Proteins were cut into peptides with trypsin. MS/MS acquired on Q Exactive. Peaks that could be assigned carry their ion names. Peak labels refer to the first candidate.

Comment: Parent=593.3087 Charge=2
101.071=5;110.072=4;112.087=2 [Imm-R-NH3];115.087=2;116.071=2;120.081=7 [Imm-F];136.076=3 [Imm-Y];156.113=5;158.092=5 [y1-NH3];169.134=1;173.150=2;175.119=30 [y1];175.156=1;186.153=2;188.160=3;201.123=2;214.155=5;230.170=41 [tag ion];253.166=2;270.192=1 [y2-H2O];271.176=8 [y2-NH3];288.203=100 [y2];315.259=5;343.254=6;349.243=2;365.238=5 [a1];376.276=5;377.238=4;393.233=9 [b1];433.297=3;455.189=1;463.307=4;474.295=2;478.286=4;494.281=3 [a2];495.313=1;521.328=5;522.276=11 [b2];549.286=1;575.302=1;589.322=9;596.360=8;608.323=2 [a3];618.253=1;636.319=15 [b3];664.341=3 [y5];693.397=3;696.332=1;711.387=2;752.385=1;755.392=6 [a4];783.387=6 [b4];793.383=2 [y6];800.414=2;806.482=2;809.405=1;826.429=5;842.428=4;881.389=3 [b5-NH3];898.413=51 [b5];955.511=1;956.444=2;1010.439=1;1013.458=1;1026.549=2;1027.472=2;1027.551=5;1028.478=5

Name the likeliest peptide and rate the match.
(tmt)-YENFDIR
Confidence: 99%

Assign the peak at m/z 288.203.
At m/z 288.203 the ion is y2, which denotes the last 2 residues (IR), charge 1+.